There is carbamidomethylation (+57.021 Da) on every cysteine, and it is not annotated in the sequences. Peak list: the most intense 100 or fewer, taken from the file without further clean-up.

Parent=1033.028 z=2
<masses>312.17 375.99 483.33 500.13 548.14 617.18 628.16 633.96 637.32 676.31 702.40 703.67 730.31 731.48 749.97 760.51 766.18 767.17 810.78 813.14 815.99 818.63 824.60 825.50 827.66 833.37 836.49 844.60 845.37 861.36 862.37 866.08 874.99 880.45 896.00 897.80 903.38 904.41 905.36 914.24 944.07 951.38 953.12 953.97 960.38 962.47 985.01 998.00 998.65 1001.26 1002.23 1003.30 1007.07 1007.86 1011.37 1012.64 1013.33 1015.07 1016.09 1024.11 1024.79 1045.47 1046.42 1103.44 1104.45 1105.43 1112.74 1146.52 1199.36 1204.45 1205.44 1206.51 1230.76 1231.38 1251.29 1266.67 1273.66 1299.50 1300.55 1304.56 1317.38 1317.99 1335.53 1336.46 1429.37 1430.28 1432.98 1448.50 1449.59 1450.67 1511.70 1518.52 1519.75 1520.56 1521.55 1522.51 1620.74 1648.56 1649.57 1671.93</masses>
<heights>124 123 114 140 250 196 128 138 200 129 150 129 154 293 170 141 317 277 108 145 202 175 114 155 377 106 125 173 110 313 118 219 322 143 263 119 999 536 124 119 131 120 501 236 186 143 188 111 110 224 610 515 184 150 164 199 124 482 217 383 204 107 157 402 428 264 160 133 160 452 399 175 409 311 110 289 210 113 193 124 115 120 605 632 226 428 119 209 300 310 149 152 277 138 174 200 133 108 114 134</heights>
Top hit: FGIVEALMTTVHSMTATQK
Conf.: 99%
Modified residues: none
Share of listed intensity explained: 36%
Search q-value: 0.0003
Matched peaks: 375.99 y3+; 548.14 y5+; 766.18 y7+; 903.38 y8+; 1002.23 y9+; 1103.44 y10+; 1204.45 y11+; 1335.53 y12+; 1448.50 y13+; 1519.75 y14+; 760.51 y14++; 1648.56 y15+; 617.18 b6+; 730.31 b7+; 861.36 b8+; 962.47 b9+; 1299.50 b12+; 1045.47 b10-H2O+; 702.40 a7+; 833.37 a8+; 1024.11 precursor-H2O++; 862.37 b8+ isotope; 904.41 y8+ isotope; 1205.44 y11+ isotope; 1336.46 y12+ isotope; 1520.56 y14+ isotope; 1649.57 y15+ isotope

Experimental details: Peptides were generated by digestion with trypsin. Which fragmentation method? CID. Fragment masses are of low resolution, good to about 0.5 m/z.